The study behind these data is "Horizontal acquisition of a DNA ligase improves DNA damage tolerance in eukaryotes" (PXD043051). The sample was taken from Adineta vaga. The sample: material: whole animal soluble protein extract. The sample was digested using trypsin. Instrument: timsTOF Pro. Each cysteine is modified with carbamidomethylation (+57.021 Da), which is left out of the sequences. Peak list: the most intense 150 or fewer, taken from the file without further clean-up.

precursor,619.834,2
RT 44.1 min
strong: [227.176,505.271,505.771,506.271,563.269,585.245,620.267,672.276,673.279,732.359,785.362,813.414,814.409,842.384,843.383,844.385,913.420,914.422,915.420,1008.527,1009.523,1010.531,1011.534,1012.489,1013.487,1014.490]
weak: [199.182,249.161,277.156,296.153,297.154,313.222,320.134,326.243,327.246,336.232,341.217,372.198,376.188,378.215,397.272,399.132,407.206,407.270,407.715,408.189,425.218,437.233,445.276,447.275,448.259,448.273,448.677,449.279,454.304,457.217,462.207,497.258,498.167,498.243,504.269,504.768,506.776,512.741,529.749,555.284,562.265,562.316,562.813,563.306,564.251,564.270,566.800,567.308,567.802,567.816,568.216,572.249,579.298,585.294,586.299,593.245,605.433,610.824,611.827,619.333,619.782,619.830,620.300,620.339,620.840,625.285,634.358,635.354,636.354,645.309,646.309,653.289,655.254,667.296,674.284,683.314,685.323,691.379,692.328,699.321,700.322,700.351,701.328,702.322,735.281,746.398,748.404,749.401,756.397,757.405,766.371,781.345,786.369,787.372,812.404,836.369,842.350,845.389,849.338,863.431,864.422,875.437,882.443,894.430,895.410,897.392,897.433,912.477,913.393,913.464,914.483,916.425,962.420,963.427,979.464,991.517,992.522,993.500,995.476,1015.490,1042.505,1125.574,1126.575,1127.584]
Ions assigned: 425.218 -> y3 +YSR | 585.245 -> y4 +C | 672.276 -> y5 +S | 785.362 -> y6 +I | 842.384 -> y7 +G | 913.420 -> y8 +A | 457.217 -> y8^2 | 1012.489 -> y9 +V | 1125.574 -> y10 +I | 227.176 -> b2 +LI | 326.243 -> b3 +V | 454.304 -> b5 +AG | 407.206 -> y3-18 | 408.189 -> y3-17 | 568.216 -> y4-17 | 655.254 -> y5-17 | 895.410 -> y8-18 | 199.182 -> a2 | 610.824 -> precursor-18^2 | 619.830 -> precursor^2 | 341.217 -> int. IVAG | 498.167 -> int. SCYS | 673.279 -> y5 iso1 | 674.284 -> y5 iso2 | 786.369 -> y6 iso1 | 787.372 -> y6 iso2 | 843.383 -> y7 iso1 | 844.385 -> y7 iso2 | 845.389 -> y7 iso3 | 914.422 -> y8 iso1 | 915.420 -> y8 iso2 | 916.425 -> y8 iso3 | 1013.487 -> y9 iso1 | 1014.490 -> y9 iso2 | 1015.490 -> y9 iso3 | 1126.575 -> y10 iso1 | 1127.584 -> y10 iso2
Best hit: LIVAGISCYSR (moderate); or IIVAGISCYSR (very low)